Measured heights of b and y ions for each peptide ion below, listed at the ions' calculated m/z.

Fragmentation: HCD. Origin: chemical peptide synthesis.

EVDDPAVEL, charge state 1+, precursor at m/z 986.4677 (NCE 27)
mass=229.118, intensity=5, id=b2
mass=360.213, intensity=4, id=y3
mass=459.172, intensity=14, id=b4
mass=528.303, intensity=54, id=y5
mass=556.225, intensity=6, id=b5
mass=627.262, intensity=63, id=b6
mass=643.330, intensity=5, id=y6
mass=726.330, intensity=100, id=b7
mass=758.357, intensity=1, id=y7
mass=855.373, intensity=45, id=b8

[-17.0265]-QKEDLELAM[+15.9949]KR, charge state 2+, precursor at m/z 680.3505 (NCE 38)
mass=175.119, intensity=75, id=y1
mass=240.134, intensity=100, id=b2
mass=303.214, intensity=25, id=y2
mass=369.177, intensity=57, id=b3
mass=382.210, intensity=2, id=y6++
mass=438.752, intensity=3, id=y7++
mass=450.249, intensity=16, id=y3
mass=484.204, intensity=98, id=b4
mass=496.266, intensity=4, id=y8++
mass=521.286, intensity=48, id=y4
mass=560.787, intensity=2, id=y9++
mass=597.288, intensity=17, id=b5
mass=634.370, intensity=57, id=y5
mass=726.330, intensity=8, id=b6
mass=763.413, intensity=50, id=y6
mass=839.415, intensity=3, id=b7
mass=876.497, intensity=22, id=y7
mass=991.524, intensity=16, id=y8
mass=1120.567, intensity=8, id=y9

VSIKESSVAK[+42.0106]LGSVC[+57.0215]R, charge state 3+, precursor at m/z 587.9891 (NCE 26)
mass=175.119, intensity=2, id=y1
mass=187.108, intensity=2, id=b2
mass=335.150, intensity=3, id=y2
mass=346.181, intensity=6, id=y6++
mass=431.234, intensity=6, id=y7++
mass=434.218, intensity=4, id=y3
mass=466.753, intensity=4, id=y8++
mass=521.250, intensity=14, id=y4
mass=536.306, intensity=18, id=b10++
mass=557.329, intensity=1, id=b5
mass=578.271, intensity=100, id=y5
mass=592.848, intensity=2, id=b11++
mass=644.361, intensity=2, id=b6
mass=691.356, intensity=43, id=y6
mass=731.393, intensity=6, id=b7
mass=830.462, intensity=13, id=b8
mass=861.461, intensity=8, id=y7
mass=901.499, intensity=13, id=b9
mass=932.498, intensity=6, id=y8
mass=1071.604, intensity=14, id=b10